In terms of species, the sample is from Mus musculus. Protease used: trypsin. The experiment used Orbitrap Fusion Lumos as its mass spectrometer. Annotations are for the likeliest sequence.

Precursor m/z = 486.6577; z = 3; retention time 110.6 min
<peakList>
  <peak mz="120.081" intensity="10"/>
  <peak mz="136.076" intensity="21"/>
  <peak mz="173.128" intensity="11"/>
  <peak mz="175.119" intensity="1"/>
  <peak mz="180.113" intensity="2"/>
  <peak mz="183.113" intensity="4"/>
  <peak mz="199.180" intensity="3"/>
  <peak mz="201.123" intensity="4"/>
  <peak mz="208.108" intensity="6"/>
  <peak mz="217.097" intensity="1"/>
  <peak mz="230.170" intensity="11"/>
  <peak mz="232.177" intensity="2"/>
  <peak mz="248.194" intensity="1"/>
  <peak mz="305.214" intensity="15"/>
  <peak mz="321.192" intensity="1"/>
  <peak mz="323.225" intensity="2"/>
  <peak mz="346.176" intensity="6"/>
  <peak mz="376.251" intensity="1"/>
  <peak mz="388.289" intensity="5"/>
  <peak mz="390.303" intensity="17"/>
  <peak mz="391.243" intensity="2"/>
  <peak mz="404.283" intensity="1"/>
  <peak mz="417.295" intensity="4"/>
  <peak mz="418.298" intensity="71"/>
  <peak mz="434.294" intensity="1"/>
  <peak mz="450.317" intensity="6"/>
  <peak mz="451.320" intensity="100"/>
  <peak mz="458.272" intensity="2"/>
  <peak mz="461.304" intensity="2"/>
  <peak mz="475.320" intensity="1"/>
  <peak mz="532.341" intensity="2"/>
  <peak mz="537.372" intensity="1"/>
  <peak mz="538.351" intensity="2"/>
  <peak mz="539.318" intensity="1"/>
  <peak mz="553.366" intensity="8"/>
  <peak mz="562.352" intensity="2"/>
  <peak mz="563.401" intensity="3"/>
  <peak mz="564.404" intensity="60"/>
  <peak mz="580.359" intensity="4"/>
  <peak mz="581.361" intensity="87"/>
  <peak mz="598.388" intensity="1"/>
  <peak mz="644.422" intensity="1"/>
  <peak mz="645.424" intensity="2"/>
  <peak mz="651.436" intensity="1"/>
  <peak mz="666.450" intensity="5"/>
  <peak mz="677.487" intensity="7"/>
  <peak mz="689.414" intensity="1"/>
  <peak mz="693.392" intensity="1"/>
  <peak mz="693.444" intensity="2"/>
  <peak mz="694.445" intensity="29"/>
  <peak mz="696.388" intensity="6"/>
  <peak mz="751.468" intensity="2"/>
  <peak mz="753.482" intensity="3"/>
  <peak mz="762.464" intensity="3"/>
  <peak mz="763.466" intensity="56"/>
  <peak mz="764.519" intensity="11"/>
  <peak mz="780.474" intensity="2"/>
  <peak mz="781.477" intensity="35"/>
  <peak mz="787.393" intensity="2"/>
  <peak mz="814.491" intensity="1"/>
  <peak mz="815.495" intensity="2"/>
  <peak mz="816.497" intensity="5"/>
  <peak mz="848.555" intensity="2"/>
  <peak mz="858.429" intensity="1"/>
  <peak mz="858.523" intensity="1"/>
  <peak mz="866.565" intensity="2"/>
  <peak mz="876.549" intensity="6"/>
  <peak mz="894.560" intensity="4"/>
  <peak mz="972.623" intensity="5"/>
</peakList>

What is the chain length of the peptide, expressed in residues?
A total of 7 residues.

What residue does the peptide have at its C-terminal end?
K, that is, lysine.

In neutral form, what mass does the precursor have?
The expression (m/z − 1.00728) × 3 evaluates to 1456.951 Da.

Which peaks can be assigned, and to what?
451.320 → y1
564.404 → y2
677.487 → y3
764.519 → y4
418.298 → b1
581.361 → b2
694.445 → b3
781.477 → b4
894.560 → b5
434.294 → y1-NH3
763.466 → b4-H2O
876.549 → b5-H2O
390.303 → a1
553.366 → a2
666.450 → a3
753.482 → a4
866.565 → a5
173.128 → IS-CO internal
183.113 → IS-H2O internal
201.123 → IS internal
136.076 → immonium Y
305.214 → tag ion

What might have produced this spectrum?
- (tmtpro)-IYISLLK(tmtpro) 99%

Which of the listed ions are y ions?
y1, y2, y3 and y4.

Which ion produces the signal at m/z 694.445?
m/z 694.445 = b3; the first 3 residues (IYI), charge 1+.